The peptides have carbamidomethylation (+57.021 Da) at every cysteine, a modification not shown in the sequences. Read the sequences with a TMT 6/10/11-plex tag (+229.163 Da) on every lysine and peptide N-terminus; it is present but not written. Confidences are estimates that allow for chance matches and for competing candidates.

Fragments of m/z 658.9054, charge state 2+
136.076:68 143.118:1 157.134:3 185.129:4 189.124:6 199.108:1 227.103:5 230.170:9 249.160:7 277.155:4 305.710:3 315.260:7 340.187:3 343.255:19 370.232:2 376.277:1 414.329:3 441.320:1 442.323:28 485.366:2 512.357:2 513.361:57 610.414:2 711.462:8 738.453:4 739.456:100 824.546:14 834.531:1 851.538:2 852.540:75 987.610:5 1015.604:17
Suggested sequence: IVAPELYIAV
ID confidence: secure, 99%
Lower-ranked matches: none close
Modifications: only the fixed ones | Elemental formula: C61[13C]4H106N11[15N]O16 | Theoretical neutral mass: 1315.7954 Da | Explained intensity: 96% | Cleavages seen: 8 of 9 | Protein's organism: Homo sapiens | Observed mass: 1315.796 Da | Cleavage: one end was not made by the enzyme | Stretches of unproven order: A9-V10
Assignments: 136.076 (Y immonium); 157.134 (internal IA-CO); 185.129 (internal IA); 189.124 (y2); 199.108 (internal PE-CO); 227.103 (internal PE); 230.170 (intact tag); 249.160 (internal LY-CO); 277.155 (internal LY); 315.260 (a1); 340.187 (internal PEL); 343.255 (b1); 414.329 (a2); 442.323 (b2); 485.366 (a3); 513.361 (b3); 610.414 (b4); 711.462 (a5); 739.456 (b5); 824.546 (a6); 834.531 (b6-H2O); 852.540 (b6); 987.610 (a7); 1015.604 (b7)

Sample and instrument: This one is from Homo sapiens. Conditions of this sample: material: lung tissue; clinical group: never-smoker lung adenocarcinoma without EGFR or ALK alteration; extract: tryptic peptides, high-pH reversed-phase fraction, global proteome; fraction: 9. Digest: trypsin. Which instrument and fragmentation? Q Exactive and HCD.